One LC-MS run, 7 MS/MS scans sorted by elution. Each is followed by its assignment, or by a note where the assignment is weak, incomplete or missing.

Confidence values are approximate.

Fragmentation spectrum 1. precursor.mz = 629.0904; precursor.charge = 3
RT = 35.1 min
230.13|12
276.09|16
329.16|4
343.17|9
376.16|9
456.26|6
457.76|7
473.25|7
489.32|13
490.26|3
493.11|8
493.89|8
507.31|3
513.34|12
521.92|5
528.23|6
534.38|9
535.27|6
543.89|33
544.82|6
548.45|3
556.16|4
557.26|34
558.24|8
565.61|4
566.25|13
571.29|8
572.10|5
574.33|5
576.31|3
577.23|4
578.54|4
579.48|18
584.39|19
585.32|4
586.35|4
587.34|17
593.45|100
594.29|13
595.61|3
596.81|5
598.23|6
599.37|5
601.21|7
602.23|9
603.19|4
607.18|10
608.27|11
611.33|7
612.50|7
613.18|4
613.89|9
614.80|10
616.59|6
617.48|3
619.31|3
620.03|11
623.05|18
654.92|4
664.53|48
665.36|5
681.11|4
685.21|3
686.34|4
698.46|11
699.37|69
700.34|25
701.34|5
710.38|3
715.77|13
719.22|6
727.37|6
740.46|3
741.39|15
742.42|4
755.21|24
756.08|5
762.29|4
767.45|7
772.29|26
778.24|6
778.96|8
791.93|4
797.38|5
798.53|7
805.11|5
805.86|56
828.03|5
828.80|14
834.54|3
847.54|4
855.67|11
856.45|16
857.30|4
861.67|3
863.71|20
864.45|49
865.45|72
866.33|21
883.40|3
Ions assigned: y1 +K[+229.1629] 376.16 | y2 +I 489.32 | y3 +I 602.23 | y4 +P 699.37 | y5 +V 798.53 | y8++ +K[+229.1629]AT 664.53 | y10++ +LD 778.96 | b1 +[+229.1629]-V 329.16 | b3 +LD 557.26 | b5++ +K[+229.1629]A 493.11 | b6++ +T 543.89 | b7++ +V 593.45 | b9++ +PI 698.46 | b10++ +I 755.21 | y3-H2O or b7-H2O++ 584.39 | precursor-H2O+++ 623.05 | y2 isotope 490.26 | b3 isotope 558.24 | y3 isotope 603.19 | y4 isotope 700.34
Best candidate: [+229.1629]-VLDK[+229.1629]ATVPIIK[+229.1629] at M+1, probability 99%
Intensity explained: 38%

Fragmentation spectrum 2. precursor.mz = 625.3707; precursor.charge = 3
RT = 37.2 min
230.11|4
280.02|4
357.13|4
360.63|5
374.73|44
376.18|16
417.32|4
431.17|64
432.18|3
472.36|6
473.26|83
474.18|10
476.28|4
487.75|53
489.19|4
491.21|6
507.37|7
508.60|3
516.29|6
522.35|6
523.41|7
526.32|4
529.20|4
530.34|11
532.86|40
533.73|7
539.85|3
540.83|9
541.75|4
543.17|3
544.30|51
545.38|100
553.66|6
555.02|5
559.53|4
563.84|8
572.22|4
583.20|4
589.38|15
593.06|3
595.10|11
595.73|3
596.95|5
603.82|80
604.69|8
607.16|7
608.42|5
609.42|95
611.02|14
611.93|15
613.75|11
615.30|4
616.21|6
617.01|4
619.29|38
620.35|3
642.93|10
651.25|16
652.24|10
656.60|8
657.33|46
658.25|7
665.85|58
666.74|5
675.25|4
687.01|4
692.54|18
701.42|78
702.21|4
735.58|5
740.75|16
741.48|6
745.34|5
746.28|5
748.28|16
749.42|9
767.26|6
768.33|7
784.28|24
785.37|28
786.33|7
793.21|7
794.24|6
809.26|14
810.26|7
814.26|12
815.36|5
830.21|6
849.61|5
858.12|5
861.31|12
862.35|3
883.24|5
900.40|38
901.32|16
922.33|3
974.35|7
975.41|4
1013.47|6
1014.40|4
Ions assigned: y1 +K[+229.1629] 376.18 | y2 +P 473.26 | y3 +A 544.30 | y4 +I 657.33 | y5 +Q 785.37 | y6 +N[+0.9840] 900.40 | y7 +L 1013.47 | y8++ +L 563.84 | b4 748.28 | b4++ 374.73 | b5 +L 861.31 | b5++ 431.17 | b6++ +L 487.75 | b7++ +N[+0.9840] 545.38 | b8++ +Q 609.42 | b9++ +I 665.85 | b10++ +A 701.42 | y5-NH3 768.33 | a3 583.20 | precursor-H2O+++ 619.29 | y2 isotope 474.18 | y4 isotope 658.25 | b4 isotope 749.42 | y5 isotope 786.33 | b5 isotope 862.35 | y6 isotope 901.32 | y7 isotope 1014.40
Best candidate: [+229.1629]-AYFHLLN[+0.9840]QIAPK[+229.1629], probability 98%
Precursor mass error: +1.9 ppm
Intensity explained: 60%

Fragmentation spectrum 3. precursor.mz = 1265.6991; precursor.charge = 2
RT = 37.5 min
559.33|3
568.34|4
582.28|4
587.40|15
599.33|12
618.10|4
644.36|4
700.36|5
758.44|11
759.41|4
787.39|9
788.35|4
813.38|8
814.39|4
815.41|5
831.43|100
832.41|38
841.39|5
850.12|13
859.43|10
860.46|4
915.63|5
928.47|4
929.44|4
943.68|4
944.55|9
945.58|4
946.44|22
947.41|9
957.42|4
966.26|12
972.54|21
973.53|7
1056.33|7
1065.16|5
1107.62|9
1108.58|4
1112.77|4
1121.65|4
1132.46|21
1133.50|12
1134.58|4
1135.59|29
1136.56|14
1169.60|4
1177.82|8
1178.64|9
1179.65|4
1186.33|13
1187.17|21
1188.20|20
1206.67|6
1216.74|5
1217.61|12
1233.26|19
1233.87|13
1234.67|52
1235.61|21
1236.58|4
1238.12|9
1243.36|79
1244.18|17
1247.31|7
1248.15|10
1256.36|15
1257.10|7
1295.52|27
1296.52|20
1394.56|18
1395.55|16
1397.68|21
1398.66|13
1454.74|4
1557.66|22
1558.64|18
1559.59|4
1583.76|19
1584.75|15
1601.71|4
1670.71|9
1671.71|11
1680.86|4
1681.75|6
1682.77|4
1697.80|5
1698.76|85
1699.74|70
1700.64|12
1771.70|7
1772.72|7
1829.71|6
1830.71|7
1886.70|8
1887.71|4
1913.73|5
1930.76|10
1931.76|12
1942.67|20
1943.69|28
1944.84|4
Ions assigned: y5 599.33 | y6 +T 700.36 | y7 +M 831.43 | y8 +D 946.44 | y10 +GE 1132.46 | y11 +Y 1295.52 | y12 +V 1394.56 | y13 +Y 1557.66 | y14 +L 1670.71 | y15 +T 1771.70 | b1 +[+229.1629]-K[+229.1629] 587.40 | b2 +G 644.36 | b3 +N 758.44 | b4 +T 859.43 | b5 +L 972.54 | b6 +Y 1135.59 | b7 +V 1234.67 | b8 +Y 1397.68 | b9 +G 1454.74 | b10 +E 1583.76 | b11 +D 1698.76 | b12 +M 1829.71 | b13 +T 1930.76 | y5-NH3 582.28 | y7-H2O 813.38 | y8-H2O 928.47 | y8-NH3 929.44 | b4-H2O 841.39 | b7-H2O 1216.74 | b7-NH3 1217.61 | b11-H2O 1680.86 | b11-NH3 1681.75 | a1 559.33 | a5 944.55 | a6 1107.62 | a7 1206.67 | precursor-H2O++ 1256.36 | b3 isotope 759.41 | y7 isotope 832.41 | b4 isotope 860.46 | y8 isotope 947.41 | b5 isotope 973.53 | y10 isotope 1133.50 | b6 isotope 1136.56 | b7 isotope 1235.61 | y11 isotope 1296.52 | y12 isotope 1395.55 | b8 isotope 1398.66 | y13 isotope 1558.64 | b10 isotope 1584.75 | b11-NH3 isotope 1682.77 | b11 isotope 1699.74 | y15 isotope 1772.72 | b12 isotope 1830.71 | b13 isotope 1931.76
Best candidate: [+229.1629]-K[+229.1629]GNTLYVYGEDMTPTLLR at M+1, probability 99%
Intensity explained: 67%
Protein: Negative elongation factor E (NELFE, P18615)
Protein positions: 260-277
Protein's organism: Homo sapiens

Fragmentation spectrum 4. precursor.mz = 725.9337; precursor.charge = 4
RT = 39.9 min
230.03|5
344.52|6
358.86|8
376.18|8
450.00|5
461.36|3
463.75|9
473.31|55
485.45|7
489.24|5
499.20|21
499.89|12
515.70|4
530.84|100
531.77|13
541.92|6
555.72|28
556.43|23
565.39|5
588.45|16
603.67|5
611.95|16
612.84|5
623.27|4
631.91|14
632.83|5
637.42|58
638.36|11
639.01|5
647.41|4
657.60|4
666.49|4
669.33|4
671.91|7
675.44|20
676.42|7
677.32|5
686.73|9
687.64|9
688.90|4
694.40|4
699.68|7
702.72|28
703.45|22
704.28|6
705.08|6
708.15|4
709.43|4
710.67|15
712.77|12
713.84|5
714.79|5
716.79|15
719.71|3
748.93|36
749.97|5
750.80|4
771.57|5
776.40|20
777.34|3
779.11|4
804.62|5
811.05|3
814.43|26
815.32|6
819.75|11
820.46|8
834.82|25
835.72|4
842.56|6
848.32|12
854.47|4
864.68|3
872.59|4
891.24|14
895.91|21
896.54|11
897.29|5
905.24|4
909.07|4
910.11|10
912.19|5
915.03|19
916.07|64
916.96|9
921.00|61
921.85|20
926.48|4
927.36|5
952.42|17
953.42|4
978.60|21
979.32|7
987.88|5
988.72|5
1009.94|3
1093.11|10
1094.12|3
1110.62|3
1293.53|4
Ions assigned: y1 +K[+229.1629] 376.18 | y2 +I 489.24 | y3 +V 588.45 | y4++ +K[+229.1629] 473.31 | y5++ +D 530.84 | y7++ +SN[+0.9840] 631.91 | y8++ +S 675.44 | y9++ +F 748.93 | y10++ +M 814.43 | y11++ +Y 895.91 | y12++ +L 952.42 | y15++ +PLA 1093.11 | y16+++ +K[+229.1629] 848.32 | b4 926.48 | b4++ 463.75 | b5++ +A 499.20 | b6 +L 1110.62 | b7++ +Y 637.42 | b9++ +MF 776.40 | b12++ +SSN[+0.9840] 921.00 | b13++ +D 978.60
Best candidate: [+229.1629]-EK[+229.1629]PLALYMFSSN[+0.9840]DK[+229.1629]VIK[+229.1629], probability 98%
Precursor mass error: +5.3 ppm
Intensity explained: 45%
Protein: Aldehyde dehydrogenase, dimeric NADP-preferring (ALDH3A1, P30838)
Protein positions: 359-375
Protein's organism: Homo sapiens

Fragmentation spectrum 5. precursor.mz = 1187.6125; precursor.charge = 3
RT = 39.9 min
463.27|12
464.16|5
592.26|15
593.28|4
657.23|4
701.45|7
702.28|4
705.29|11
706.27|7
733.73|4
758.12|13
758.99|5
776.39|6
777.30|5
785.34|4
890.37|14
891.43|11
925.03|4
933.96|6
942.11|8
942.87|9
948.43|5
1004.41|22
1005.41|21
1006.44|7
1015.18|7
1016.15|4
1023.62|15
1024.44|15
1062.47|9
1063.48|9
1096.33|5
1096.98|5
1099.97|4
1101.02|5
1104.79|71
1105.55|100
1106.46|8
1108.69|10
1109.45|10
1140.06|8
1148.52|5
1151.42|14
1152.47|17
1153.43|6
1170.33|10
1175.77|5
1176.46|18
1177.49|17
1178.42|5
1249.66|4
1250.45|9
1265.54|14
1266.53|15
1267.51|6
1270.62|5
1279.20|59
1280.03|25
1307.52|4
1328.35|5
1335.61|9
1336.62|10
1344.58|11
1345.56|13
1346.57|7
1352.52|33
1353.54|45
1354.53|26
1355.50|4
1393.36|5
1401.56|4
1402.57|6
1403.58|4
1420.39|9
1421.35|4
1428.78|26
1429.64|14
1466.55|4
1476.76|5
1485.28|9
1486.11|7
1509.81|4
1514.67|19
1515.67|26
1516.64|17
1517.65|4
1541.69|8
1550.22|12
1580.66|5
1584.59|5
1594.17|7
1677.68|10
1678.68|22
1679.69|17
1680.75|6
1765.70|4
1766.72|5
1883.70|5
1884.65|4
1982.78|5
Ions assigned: y2 +SK[+229.1629] 463.27 | y3 +E 592.26 | y4 +L 705.29 | y5 +A 776.39 | y6 +N 890.37 | y7 +N 1004.41 | y8 +F 1151.42 | y9 +N 1265.54 | y10 +S 1352.52 | y16++ 1023.62 | y18++ +GL 1108.69 | y21++ +NPA 1249.66 | y25++ 1509.81 | b4 657.23 | b5 +Q 785.34 | b6 +Y 948.43 | b7 +N[+0.9840] 1063.48 | b10 +NPA 1345.56 | b11 +G 1402.57 | b12 +L 1515.67 | b13 +Y 1678.68 | b14 +S 1765.70 | b18++ 1105.55 | b19++ +S 1148.52 | b21++ +NF 1279.20 | b22++ +N 1336.62 | b24++ +NA 1428.78 | b25++ +L 1485.28 | b26++ +E 1550.22 | y2 isotope 464.16 | y3 isotope 593.28 | y4 isotope 706.27 | b10 isotope 1346.57 | b11 isotope 1403.58 | b12 isotope 1516.64 | b13 isotope 1679.69
Best candidate: [+229.1629]-VITNQYN[+0.9840]NPAGLYSSENISNFNNALESK[+229.1629], probability 30%; [+229.1629]-VITNQYNNPAGLYSSENISN[+0.9840]FNNALESK[+229.1629], probability 20%; [+229.1629]-VITNQYNNPAGLYSSENISNFNN[+0.9840]ALESK[+229.1629], probability 15%; [+229.1629]-VITNQYNN[+0.9840]PAGLYSSENISNFNNALESK[+229.1629], probability 15%

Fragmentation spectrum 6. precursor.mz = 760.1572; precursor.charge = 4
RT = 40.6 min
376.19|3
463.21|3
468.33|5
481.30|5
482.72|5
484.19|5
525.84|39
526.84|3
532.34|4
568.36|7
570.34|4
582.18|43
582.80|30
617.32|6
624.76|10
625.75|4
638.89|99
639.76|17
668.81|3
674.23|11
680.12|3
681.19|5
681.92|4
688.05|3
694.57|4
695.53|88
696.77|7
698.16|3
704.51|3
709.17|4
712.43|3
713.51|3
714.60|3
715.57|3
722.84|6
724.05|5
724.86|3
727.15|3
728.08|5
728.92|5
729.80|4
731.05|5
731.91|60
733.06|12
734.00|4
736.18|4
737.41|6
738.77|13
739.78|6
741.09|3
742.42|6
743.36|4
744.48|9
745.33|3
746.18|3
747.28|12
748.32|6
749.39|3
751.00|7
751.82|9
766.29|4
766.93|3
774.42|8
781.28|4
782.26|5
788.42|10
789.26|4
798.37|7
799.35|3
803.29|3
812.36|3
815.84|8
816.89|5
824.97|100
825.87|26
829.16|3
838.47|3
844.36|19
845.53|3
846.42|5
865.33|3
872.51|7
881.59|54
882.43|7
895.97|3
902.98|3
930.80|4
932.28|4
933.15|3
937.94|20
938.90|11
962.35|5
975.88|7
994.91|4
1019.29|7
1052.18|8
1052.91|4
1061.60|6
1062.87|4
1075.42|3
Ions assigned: y1 +K[+229.1629] 376.19 | y2 +S 463.21 | y7 1061.60 | y10++ +NAT 674.23 | y11++ +N[+0.9840] 731.91 | y12++ +W 824.97 | y13++ +L 881.59 | y14++ +L 937.94 | b4 570.34 | b8++ 525.84 | b9++ +L 582.80 | b10++ +L 638.89 | b11++ +L 695.53 | b12++ +W 788.42 | y5-NH3 844.36 | y12-H2O++ 815.84 | y5-NH3 isotope 845.53
Best candidate: [+229.1629]-IVGAPMHDLLLWN[+0.9840]NATVTTC[+57.0215]HSK[+229.1629], probability 50%; [+229.1629]-IVGAPMHDLLLWNN[+0.9840]ATVTTC[+57.0215]HSK[+229.1629], probability 50%
Protein: C-1-tetrahydrofolate synthase, cytoplasmic (MTHFD1, P11586)
Protein positions: 176-198
Protein's organism: Homo sapiens

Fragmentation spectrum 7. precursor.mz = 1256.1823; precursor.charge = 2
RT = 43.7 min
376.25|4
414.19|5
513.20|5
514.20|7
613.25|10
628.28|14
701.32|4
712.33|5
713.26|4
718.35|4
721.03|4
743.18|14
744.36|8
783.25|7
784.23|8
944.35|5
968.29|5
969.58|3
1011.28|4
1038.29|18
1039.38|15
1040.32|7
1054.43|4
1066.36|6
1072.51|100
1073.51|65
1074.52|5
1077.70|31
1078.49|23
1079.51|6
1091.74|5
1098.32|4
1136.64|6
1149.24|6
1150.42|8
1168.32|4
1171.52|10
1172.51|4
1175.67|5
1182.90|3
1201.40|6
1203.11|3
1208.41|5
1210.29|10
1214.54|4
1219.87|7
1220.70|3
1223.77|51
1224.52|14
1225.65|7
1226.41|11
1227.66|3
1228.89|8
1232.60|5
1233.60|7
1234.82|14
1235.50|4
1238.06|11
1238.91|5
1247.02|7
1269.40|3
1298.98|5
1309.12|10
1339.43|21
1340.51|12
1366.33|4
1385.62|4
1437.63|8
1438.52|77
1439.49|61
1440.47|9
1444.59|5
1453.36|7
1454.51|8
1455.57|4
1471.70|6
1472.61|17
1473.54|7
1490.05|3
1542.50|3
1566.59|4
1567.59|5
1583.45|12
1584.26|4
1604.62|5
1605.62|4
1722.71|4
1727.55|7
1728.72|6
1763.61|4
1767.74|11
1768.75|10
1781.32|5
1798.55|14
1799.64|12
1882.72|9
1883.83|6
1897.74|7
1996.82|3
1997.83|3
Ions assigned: y1 +K[+229.1629] 376.25 | y4 +QTL 718.35 | y8 1072.51 | y9 +V 1171.52 | y11 +C[+57.0215]L 1444.59 | y12 +C[+57.0215] 1604.62 | y13 +Y 1767.74 | y14 +D 1882.72 | b2 +[+229.1629]-AL 414.19 | b3 +V 513.20 | b4 +D 628.28 | b5 +D 743.18 | b7 +YC[+57.0215] 1066.36 | b8 +C[+57.0215] 1226.41 | b9 +L 1339.43 | b10 +V 1438.52 | y4-NH3 701.32 | y8-H2O 1054.43 | b8-H2O 1208.41 | a7 1038.29 | b5 isotope 744.36 | y8 isotope 1073.51 | y9 isotope 1172.51 | b9 isotope 1340.51 | b10 isotope 1439.49 | y12 isotope 1605.62 | y13 isotope 1768.75 | y14 isotope 1883.83
Best candidate: [+229.1629]-ALVDDYC[+57.0215]C[+57.0215]LVPGSIQTLK[+229.1629] at M+1, probability 99%
Intensity explained: 48%
Protein: Integrator complex subunit 15 (INTS15, Q96N11)
Protein positions: 151-168
Protein's organism: Homo sapiens

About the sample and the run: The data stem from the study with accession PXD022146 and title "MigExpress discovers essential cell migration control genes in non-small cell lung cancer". Species sampled: Homo sapiens. The sample: material: cultured cells (cell lysate); medium: RPMI with 10% FBS. The digestion used trypsin. Recorded with CID fragmentation (instrument: Orbitrap Fusion Lumos). Low-resolution MS/MS; allow 0.5 m/z on fragment masses.